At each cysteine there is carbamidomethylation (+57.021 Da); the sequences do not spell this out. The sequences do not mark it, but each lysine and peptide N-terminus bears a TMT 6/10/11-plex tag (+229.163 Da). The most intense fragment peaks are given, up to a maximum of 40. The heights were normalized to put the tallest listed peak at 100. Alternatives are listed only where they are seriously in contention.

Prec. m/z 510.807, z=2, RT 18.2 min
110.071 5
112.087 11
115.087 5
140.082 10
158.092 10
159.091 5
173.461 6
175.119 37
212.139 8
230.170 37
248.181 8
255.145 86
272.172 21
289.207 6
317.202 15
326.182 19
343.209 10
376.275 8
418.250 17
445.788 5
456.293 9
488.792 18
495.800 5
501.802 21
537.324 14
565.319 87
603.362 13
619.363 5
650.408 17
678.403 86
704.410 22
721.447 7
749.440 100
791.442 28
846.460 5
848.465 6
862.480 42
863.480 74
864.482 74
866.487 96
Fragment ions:
ion	m/z
b5	749.440
b3	565.319
y2-NH3	255.145
b4	678.403
y1	175.119
whole tag	230.170
y6	704.410
y2	272.172
precursor-H2O^2+	501.802
y3-NH3	326.182
a4	650.408
b2	418.250
b1	317.202
a3	537.324
y5	603.362
R-NH3 immonium	112.087
y3	343.209
y1-NH3	158.092
y4	456.293
a5	721.447
a1	289.207
Putative IDs:
  STFIAPR - 99%
PTMs: only the fixed ones
Molecular formula: C44[13C]4H78N11[15N]O12
Matched intensity: 61%
Bond coverage: 6 of 6
Observed mass: 1019.599 Da

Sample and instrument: Organism of origin: Homo sapiens. The study asks why semen from a short ejaculatory abstinence gives better sperm quality and IVF outcomes. Normal men gave a semen sample after 3–7 days of abstinence and a second one after 1–3 hours, and sperm proteomes and protein lysine modifications were compared between the two abstinence periods. Sample conditions: material: sperm from semen; clinical group: normal. The protease here was trypsin. Fragmentation was carried out by HCD, with Orbitrap Fusion as the instrument.